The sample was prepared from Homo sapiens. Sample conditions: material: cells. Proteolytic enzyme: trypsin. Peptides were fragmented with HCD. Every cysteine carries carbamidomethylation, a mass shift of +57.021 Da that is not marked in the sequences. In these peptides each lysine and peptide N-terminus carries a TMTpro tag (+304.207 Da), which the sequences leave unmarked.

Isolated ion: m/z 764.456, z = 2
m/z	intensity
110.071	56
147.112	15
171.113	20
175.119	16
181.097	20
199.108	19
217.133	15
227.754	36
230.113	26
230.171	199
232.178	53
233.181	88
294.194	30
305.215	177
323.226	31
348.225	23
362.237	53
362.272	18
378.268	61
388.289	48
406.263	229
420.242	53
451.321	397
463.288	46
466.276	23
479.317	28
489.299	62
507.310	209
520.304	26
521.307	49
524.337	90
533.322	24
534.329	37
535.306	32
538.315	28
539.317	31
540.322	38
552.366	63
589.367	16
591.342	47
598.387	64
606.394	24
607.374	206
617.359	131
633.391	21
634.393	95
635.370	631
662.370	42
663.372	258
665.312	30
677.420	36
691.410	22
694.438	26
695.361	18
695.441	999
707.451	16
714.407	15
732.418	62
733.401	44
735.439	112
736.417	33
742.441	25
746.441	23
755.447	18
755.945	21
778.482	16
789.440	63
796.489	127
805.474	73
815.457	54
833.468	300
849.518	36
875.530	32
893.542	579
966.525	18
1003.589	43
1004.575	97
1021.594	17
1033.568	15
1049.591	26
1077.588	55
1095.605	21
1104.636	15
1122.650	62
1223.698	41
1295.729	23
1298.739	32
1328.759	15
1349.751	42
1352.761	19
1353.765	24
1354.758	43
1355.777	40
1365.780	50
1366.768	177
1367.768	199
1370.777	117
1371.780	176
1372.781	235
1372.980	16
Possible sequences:
  TTQPTPFK	99%
Modified residues: only the fixed ones | Intensity explained: 58% | Cleavages seen: 7 of 7 | Taxon: Homo sapiens | Measured neutral mass: 1526.897 Da | Termini: one end was not made by the enzyme | Order not shown by the fragments: none
Peaks accounted for:
- 171.113: PT-CO internal
- 181.097: PT-H2O internal
- 199.108: PT internal
- 230.113: TQ internal
- 305.215: tag ion
- 378.268: a1
- 406.263: b1
- 451.321: y1
- 479.317: a2
- 489.299: b2-H2O
- 507.310: b2
- 598.387: y2
- 607.374: a3
- 617.359: b3-H2O
- 635.370: b3
- 695.441: y3
- 714.407: b4-H2O
- 732.418: b4
- 755.447: precursor-H2O++
- 755.945: precursor-NH3++
- 778.482: y4-H2O
- 796.489: y4
- 805.474: a5
- 815.457: b5-H2O
- 833.468: b5
- 875.530: y5-H2O
- 893.542: y5
- 1003.589: y6-H2O
- 1004.575: y6-NH3
- 1021.594: y6
- 1049.591: a7
- 1077.588: b7
- 1104.636: y7-H2O
- 1122.650: y7